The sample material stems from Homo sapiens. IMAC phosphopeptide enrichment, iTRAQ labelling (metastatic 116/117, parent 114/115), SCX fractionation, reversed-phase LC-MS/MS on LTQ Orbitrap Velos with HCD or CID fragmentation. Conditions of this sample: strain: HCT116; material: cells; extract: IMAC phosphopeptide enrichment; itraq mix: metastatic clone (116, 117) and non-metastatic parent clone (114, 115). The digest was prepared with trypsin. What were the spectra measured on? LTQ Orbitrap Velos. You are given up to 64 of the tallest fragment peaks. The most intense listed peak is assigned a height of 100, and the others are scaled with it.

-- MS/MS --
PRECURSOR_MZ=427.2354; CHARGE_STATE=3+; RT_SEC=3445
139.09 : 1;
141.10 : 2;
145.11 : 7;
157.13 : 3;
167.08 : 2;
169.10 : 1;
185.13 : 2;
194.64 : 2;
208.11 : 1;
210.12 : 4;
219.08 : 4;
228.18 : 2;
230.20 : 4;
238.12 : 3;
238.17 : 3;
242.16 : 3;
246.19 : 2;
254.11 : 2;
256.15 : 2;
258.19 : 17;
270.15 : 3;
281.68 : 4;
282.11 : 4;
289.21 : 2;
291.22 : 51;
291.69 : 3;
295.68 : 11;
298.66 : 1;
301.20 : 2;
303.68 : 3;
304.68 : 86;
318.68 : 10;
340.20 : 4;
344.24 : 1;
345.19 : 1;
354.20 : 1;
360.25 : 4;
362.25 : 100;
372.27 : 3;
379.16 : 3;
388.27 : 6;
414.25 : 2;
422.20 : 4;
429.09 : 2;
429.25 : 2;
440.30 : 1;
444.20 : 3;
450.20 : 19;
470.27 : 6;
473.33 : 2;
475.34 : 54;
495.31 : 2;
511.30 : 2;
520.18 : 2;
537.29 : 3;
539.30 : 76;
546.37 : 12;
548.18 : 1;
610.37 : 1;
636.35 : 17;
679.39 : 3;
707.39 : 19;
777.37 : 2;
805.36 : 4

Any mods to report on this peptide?
Yes (an iTRAQ 4-plex tag on the N-terminus, phosphorylation on S4 and an iTRAQ 4-plex tag on K9).

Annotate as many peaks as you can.
| m/z | ion |
|---|---|
| 291.22 | y1 +K(itraq4) |
| 362.25 | y2 +A |
| 475.34 | y3 +L |
| 238.17 | y3^2+ |
| 546.37 | y4 +A |
| 258.19 | b1 +(itraq4)-L |
| 470.27 | b3 +PD |
| 805.36 | b6 +S(ph)PA |
| 344.24 | y2-H2O |
| 539.30 | b4-H3PO4 |
| 636.35 | b5-H3PO4 |
| 707.39 | b6-H3PO4 |
| 230.20 | a1 |
| 777.37 | a6 |
| 141.10 | internal PA-CO |
| 157.13 | internal AL-CO |
| 169.10 | internal PA |
| 185.13 | internal AL |
| 548.18 | internal PDS(ph)PA |

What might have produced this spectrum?
(itraq4)-LPDS(ph)PALAK(itraq4) 0.99

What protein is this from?
Stromal interaction molecule 1 (STIM1, Q13586), residues 572 to 580.

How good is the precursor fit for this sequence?
Taking 427.2349 as the calculated m/z, the error equals +1.2 ppm.